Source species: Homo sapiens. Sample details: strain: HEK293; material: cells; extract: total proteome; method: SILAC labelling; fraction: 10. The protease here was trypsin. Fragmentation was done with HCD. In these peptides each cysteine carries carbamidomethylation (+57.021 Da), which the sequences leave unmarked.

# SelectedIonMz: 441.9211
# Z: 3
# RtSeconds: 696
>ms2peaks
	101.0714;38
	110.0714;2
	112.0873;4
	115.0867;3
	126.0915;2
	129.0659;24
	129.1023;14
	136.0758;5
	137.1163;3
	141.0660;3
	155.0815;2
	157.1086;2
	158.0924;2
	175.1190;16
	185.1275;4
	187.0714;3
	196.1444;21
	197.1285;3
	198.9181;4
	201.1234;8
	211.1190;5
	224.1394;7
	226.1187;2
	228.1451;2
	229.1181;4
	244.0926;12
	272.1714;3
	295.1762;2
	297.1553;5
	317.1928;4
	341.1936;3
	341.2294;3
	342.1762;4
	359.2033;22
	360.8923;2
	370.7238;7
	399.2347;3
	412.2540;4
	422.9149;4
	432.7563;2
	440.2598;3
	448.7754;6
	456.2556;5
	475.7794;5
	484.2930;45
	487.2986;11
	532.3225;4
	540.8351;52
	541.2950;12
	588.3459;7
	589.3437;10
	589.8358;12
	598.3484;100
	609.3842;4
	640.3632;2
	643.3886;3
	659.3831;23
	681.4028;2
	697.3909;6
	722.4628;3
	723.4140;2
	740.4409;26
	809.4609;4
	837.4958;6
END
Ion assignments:
mz,ion
598.3484,y11++
540.8351,y10++
484.2930,y9++
101.0714,a2
740.4409,y7
129.0659,b2
359.2033,y3
175.1190,y1
244.0926,b3
589.8358,y11-NH3++
487.2986,y4
589.3437,y11-H2O++
201.1234,DL-CO internal
370.7238,y7++
448.7754,y8++
475.7794,y9-NH3++
456.2556,DLAR internal
185.1275,LA internal
229.1181,DL internal
532.3225,y10-NH3++
342.1762,y3-NH3
422.9149,y12+++
112.0873,immonium R-NH3
412.2540,VKPS internal
341.1936,y3-H2O
187.0714,AD internal
341.2294,LAR internal
643.3886,y6
440.2598,y8-NH3++
399.2347,y11+++
158.0924,y1-NH3
155.0815,PG internal
228.1451,AR internal
723.4140,y7-NH3
360.8923,y10+++
157.1086,y1-H2O
Best candidate: GADLARPGVKPSR
Probability correct: 0.99
Mods: none
Calculated monoisotopic mass: 1322.7419 Da
Protein: Cytoskeleton-associated protein 2-like (CKAP2L, Q8IYA6)
Position in protein: 264-276